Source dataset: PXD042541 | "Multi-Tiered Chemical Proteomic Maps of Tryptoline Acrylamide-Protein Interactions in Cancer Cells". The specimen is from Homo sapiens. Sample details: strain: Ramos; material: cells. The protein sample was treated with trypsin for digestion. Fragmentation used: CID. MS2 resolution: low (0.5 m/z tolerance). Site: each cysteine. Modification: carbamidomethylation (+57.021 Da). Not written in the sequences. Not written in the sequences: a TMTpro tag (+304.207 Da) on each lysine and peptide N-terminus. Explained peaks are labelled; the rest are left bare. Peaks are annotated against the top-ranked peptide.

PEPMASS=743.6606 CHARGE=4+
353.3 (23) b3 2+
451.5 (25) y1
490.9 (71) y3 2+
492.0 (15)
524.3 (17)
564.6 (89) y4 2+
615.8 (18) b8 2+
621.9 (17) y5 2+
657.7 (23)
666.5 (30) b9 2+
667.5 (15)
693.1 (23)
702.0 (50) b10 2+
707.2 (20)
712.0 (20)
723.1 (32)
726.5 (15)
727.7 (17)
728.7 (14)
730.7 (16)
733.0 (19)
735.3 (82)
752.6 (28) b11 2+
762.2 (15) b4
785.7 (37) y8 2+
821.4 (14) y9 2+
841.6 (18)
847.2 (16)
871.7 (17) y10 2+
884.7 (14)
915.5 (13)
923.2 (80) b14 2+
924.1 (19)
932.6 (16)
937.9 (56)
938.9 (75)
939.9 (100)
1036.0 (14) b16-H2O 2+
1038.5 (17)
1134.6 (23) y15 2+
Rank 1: REDGGYTFTATPEDFPKK
Confidence in the match: 0.99
Could also be: none close
PTMs: only the fixed ones | Calculated monoisotopic mass: 2970.5909 Da | Error: +7.5 ppm | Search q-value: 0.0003 | From protein: Transducin beta-like protein 2 (TBL2, Q9Y4P3) | Position in protein: 169-186 | Protein's organism: Homo sapiens | Measured neutral mass: 2970.613 Da | Residues whose order the peaks leave open: R1-D3, G5-F8, P12-E13, P16-K17